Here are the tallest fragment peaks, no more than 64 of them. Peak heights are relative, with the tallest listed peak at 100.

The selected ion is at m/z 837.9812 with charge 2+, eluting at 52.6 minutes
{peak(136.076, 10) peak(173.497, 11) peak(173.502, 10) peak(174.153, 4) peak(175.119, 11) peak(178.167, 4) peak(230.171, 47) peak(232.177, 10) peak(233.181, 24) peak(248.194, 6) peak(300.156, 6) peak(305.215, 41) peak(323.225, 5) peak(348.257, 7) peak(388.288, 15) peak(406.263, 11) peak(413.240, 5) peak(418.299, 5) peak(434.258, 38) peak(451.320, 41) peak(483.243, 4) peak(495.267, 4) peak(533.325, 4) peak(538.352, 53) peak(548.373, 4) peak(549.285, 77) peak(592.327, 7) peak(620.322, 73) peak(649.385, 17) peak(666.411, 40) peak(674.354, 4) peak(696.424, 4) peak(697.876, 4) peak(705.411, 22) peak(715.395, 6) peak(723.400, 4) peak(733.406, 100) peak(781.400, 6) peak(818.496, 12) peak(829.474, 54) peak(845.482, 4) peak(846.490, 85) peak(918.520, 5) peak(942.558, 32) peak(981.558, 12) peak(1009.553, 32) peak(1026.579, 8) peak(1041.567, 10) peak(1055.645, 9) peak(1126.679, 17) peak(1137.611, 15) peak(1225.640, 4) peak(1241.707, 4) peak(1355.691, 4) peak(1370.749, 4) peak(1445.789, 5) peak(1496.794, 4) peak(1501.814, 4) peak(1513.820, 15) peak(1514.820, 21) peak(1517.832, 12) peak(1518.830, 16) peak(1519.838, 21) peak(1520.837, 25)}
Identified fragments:
y1 +K(tmtpro) 451.320
y2 +S 538.352
y3 +Q 666.411
y4 +Y 829.474
y5 +L 942.558
y6 +L 1055.645
y7 +A 1126.679
y8 +D 1241.707
b1 +(tmtpro)-E 434.258
b2 +D 549.285
b3 +A 620.322
b4 +L 733.406
b5 +L 846.490
b6 +Y 1009.553
b7 +Q 1137.611
y3-NH3 649.385
b4-H2O 715.395
a1 406.263
a3 592.327
a4 705.411
a5 818.496
a6 981.558
int DAL 300.156
int DALL 413.240
Y immonium 136.076
whole tag 305.215
Top candidate: (tmtpro)-EDALLYQSK(tmtpro)
Conf.: confident
Calculated monoisotopic mass: 1673.9485 Da
Share of listed intensity explained: 70%
Species: Rattus norvegicus
Measured neutral mass: 1673.948 Da
Order not shown by the fragments: none

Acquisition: Sampled organism(s): Rattus norvegicus. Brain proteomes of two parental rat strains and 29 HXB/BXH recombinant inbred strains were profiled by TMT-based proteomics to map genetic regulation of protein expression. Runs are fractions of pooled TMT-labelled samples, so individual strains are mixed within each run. Conditions of this sample: material: whole brain. Enzyme: trypsin. Fragment spectra were generated by HCD and measured on Orbitrap Fusion.